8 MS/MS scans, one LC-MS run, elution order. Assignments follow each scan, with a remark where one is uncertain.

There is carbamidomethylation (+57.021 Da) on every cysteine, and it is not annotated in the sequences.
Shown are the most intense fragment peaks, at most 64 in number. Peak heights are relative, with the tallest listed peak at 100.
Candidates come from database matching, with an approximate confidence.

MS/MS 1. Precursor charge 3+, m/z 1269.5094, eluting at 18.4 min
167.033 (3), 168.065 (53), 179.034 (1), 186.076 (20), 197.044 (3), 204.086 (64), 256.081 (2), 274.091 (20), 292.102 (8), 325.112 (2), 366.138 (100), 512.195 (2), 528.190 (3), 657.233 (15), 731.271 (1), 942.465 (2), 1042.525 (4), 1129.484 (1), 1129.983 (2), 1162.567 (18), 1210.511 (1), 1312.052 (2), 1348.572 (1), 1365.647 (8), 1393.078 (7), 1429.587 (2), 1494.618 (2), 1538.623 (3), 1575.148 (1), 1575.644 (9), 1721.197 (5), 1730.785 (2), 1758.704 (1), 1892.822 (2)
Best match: DLHSDDNEEESDEVEDNDNDSEM[+15.9949]ERPVNRGGSR (about even)
Precursor neutral mass: 3805.506 Da
Explained peaks: b9++ = 528.190 | y23++ = 1312.052 | y30++ = 1721.197

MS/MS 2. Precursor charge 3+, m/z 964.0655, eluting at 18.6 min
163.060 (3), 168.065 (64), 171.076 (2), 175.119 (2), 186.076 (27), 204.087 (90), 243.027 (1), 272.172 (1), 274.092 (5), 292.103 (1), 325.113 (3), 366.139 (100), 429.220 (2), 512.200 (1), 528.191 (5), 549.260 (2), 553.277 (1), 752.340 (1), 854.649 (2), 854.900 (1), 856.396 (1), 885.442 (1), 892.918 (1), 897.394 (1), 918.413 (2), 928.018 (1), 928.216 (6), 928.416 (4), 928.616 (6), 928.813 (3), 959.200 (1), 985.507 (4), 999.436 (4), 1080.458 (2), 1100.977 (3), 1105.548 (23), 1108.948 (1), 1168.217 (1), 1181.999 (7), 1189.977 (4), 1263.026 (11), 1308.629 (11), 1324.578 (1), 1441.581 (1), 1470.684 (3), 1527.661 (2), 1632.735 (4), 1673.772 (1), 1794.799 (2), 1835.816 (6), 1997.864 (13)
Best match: unknown
Precursor neutral mass: 2889.175 Da

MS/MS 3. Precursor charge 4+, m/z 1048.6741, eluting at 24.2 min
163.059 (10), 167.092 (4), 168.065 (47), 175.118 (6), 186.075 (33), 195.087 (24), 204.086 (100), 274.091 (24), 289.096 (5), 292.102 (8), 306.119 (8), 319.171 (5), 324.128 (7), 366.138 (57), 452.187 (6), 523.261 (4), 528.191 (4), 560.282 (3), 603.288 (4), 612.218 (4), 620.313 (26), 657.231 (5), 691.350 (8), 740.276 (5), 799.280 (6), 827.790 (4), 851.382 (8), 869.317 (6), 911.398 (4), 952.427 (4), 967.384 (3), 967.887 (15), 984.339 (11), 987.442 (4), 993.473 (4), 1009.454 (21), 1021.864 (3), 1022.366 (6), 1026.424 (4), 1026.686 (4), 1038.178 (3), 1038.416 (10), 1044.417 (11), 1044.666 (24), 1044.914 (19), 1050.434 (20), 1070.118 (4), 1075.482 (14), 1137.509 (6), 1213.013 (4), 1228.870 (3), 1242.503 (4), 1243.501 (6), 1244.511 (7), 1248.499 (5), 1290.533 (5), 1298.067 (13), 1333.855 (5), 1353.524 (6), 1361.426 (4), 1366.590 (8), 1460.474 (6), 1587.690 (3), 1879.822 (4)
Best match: HGEQCQEDCGCVHGLCDNRPGSGGVCQQGTCAPGFSGR (almost certain)
Theoretical neutral mass: 4190.6677 Da | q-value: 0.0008 | Precursor neutral mass: 4190.667 Da | Order taken from the database: H1-G2, C9-C11, C16-D17, N18-R19, P20-Q27, G34-F35, S36-G37
Explained peaks: a2 = 167.092 | y1 = 175.118 | b2 = 195.087 | b3-H2O = 306.119 | y3 = 319.171 | b3 = 324.128 | b4 = 452.187 | y5 = 523.261 | y6-NH3 = 603.288 | b5 = 612.218 | y6 = 620.313 | y7 = 691.350 | b6 = 740.276 | b13++ = 799.280 | b14++ = 827.790 | y8 = 851.382 | b7 = 869.317 | y26+++ = 911.398 | y9 = 952.427 | y35++++ = 967.887 | b8 = 984.339 | y10 = 1009.454 | b17++ = 1021.864 | b17++ isotope = 1022.366 | prec-NH3++++ = 1044.417 | prec-NH3++++ isotope = 1044.666 | prec-NH3++++ 2nd isotope = 1044.914 | y30+++ = 1070.118 | y21++ = 1075.482 | y11 = 1137.509 | y23++ = 1213.013 | y25++ = 1298.067 | b11 = 1361.426 | y26++ = 1366.590 | y19 = 1879.822

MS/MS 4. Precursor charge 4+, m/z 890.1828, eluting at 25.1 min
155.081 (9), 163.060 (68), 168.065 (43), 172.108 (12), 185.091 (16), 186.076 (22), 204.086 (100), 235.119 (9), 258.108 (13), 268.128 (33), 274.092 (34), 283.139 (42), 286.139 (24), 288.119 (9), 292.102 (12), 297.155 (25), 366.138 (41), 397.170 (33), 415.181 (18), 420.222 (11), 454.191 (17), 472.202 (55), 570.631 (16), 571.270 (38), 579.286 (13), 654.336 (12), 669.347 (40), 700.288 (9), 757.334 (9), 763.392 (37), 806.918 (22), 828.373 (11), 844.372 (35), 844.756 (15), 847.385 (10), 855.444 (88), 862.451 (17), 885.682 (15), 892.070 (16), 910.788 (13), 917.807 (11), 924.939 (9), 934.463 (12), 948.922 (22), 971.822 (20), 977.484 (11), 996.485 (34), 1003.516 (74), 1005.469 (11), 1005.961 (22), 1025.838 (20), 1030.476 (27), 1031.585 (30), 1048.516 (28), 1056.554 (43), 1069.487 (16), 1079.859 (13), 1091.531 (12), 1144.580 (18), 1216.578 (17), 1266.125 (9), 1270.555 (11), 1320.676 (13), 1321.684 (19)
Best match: [+42.0106]-AATEGVGEAAQGGEPGQPAQPPPQPHPPPPQQQHK (highly likely)
Theoretical neutral mass: 3556.7084 Da | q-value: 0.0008 | Precursor neutral mass: 3556.702 Da | Order taken from the database: A1-A2, A10-Q11, G12-E14, P15-Q17, P18-Q20, P22-H26, P29-K35
Explained peaks: internal-PG = 155.081 | b2 = 185.091 | internal-PH = 235.119 | internal-GEA = 258.108 | b3-H2O = 268.128 | internal-PGQ = 283.139 | b3 = 286.139 | internal-TEG = 288.119 | internal-QPA = 297.155 | b4-H2O = 397.170 | b4 = 415.181 | internal-QPPP = 420.222 | b5-H2O = 454.191 | b5 = 472.202 | y15+++ = 570.631 | b6 = 571.270 | internal-PPQQQ = 579.286 | internal-PPPQPH = 654.336 | y18+++ = 669.347 | b8 = 757.334 | y21+++ = 763.392 | y14++ = 806.918 | b9 = 828.373 | y15++ = 855.444 | y7 = 862.451 | prec-H2O++++ = 885.682 | y26+++ = 910.788 | y27+++ = 934.463 | y28+++ = 977.484 | y29+++ = 996.485 | y18++ = 1003.516 | y31+++ = 1048.516 | y9 = 1056.554 | y32+++ = 1091.531 | y21++ = 1144.580 | y24++ = 1266.125 | b14 = 1270.555

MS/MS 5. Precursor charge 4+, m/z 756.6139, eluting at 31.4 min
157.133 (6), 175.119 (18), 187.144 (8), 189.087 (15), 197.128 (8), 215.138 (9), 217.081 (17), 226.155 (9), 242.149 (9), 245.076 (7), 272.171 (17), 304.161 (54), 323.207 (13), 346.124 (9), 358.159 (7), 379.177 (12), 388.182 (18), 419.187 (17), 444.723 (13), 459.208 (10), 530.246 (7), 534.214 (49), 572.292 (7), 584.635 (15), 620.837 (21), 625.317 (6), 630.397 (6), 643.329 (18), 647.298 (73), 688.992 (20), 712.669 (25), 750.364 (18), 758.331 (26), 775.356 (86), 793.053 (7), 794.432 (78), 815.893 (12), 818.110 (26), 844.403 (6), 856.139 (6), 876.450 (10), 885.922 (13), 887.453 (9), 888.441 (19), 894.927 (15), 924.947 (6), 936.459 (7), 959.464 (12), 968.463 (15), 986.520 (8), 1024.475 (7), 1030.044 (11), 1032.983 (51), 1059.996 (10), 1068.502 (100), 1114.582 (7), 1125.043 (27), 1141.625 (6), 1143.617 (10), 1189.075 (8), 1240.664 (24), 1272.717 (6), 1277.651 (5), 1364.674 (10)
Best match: SETGTRVGVVQYSHEGTFEAIQLDDER (almost certain)
Theoretical neutral mass: 3022.4268 Da | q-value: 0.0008 | Precursor neutral mass: 3022.426 Da | Order taken from the database: S1-E2, T3-V9, H14-E15
Explained peaks: y1 = 175.119 | a2 = 189.087 | b2 = 217.081 | internal-IQ = 242.149 | internal-DE = 245.076 | y2 = 304.161 | y6-H2O++ = 379.177 | y6++ = 388.182 | y3 = 419.187 | y7++ = 444.723 | y4 = 534.214 | y5 = 647.298 | b19+++ = 688.992 | b20+++ = 712.669 | b21+++ = 750.364 | y6-NH3 = 758.331 | y6 = 775.356 | b22+++ = 793.053 | b15++ = 815.893 | b16++ = 844.403 | b17-H2O++ = 885.922 | b9 = 887.453 | y7 = 888.441 | b17++ = 894.927 | y25+++ = 936.459 | b18++ = 968.463 | b10 = 986.520 | b19-NH3++ = 1024.475 | b19++ = 1032.983 | b20-NH3++ = 1059.996 | b20++ = 1068.502 | b11 = 1114.582 | b21++ = 1125.043 | b22++ = 1189.075 | b12 = 1277.651 | b13 = 1364.674
Probable second peptide in the scan: LTDELAPPKPPLPEGEVPPPRPPPPEEK, 4+, precursor 756.66. Ions: b2 = 215.138 | b4 = 459.208 | b5 = 572.292 | b6 = 643.329 | y10 = 1143.617 | y11 = 1240.664 | b12 = 1272.717

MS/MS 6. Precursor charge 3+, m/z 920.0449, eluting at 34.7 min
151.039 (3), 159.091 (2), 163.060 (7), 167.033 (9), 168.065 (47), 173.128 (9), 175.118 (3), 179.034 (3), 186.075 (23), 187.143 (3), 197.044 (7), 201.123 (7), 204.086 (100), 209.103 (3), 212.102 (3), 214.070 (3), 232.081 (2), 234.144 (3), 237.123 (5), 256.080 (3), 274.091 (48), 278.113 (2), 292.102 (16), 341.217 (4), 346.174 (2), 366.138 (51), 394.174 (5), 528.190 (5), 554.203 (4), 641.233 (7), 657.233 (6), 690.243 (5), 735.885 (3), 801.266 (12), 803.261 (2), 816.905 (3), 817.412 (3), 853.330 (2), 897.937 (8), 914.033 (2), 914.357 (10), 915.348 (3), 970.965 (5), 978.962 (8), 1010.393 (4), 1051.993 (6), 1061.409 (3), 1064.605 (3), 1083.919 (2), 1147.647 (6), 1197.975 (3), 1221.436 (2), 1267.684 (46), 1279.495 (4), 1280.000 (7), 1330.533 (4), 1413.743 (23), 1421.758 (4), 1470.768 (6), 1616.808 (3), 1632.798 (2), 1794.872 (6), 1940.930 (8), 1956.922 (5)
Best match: VTYNNFSWHASTECFLCSCCSK (highly likely)
Theoretical neutral mass: 2757.1080 Da | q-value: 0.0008 | Precursor neutral mass: 2757.113 Da | Order taken from the database: V1-T2, S7-E13, S21-K22
Explained peaks: imm W = 159.091 | a2 = 173.128 | b2 = 201.123 | y2 = 234.144 | b3-H2O = 346.174 | y3 = 394.174 | y4 = 554.203 | y5 = 641.233 | y6 = 801.266 | y20+++ = 853.330 | prec-H2O+++ = 914.033 | y7 = 914.357 | y16++ = 1010.393 | y8 = 1061.409 | y17++ = 1083.919 | y19++ = 1197.975 | y9 = 1221.436 | y20++ = 1279.495 | y20++ isotope = 1280.000

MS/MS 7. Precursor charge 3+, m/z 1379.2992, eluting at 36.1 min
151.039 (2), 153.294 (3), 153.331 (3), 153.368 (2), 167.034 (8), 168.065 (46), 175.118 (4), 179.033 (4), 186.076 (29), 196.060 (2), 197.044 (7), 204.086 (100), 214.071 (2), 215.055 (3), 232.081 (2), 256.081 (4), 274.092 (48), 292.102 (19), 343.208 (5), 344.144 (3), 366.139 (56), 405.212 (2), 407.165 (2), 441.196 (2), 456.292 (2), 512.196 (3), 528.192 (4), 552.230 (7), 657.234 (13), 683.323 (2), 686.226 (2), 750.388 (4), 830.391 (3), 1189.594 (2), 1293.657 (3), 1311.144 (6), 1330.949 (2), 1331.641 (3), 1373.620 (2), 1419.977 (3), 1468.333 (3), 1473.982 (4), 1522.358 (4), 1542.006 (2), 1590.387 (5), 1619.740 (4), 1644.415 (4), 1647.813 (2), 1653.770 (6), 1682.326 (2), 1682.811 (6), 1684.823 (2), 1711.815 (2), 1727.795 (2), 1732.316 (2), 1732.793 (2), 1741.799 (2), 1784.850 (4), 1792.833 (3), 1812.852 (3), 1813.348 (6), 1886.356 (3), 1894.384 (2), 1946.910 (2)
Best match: EPLDDLFPNDEDDPGQGIQQQHSSAAAAAQQGGYEIPAR (about even)
Precursor neutral mass: 4134.876 Da
Explained peaks: y1 = 175.118 | y3 = 343.208 | y4 = 456.292 | b5-H2O = 552.230 | b6 = 683.323 | b7 = 830.391 | y11 = 1189.594 | y26++ = 1311.144 | prec-NH3+++ = 1373.620 | y17 = 1647.813 | y18 = 1784.850

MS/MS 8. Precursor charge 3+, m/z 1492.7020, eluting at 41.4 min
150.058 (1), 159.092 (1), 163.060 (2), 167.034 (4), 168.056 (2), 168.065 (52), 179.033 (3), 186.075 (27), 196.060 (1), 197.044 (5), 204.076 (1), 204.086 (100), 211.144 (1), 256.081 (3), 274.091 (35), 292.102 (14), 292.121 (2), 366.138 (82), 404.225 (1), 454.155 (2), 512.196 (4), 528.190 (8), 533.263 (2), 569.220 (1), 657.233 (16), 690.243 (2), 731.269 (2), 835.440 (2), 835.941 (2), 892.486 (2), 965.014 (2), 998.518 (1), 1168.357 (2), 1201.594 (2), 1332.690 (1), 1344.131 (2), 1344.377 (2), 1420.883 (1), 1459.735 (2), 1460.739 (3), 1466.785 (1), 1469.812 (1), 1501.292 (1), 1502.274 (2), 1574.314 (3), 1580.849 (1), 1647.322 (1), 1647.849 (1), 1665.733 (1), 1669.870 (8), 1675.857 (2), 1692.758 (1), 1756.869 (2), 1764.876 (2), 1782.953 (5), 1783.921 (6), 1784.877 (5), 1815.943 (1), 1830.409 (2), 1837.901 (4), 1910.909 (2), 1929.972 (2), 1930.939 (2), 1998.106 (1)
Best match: none found
Precursor neutral mass: 4475.084 Da

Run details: Enzyme used for proteolysis: trypsin. How were the ions fragmented? By HCD.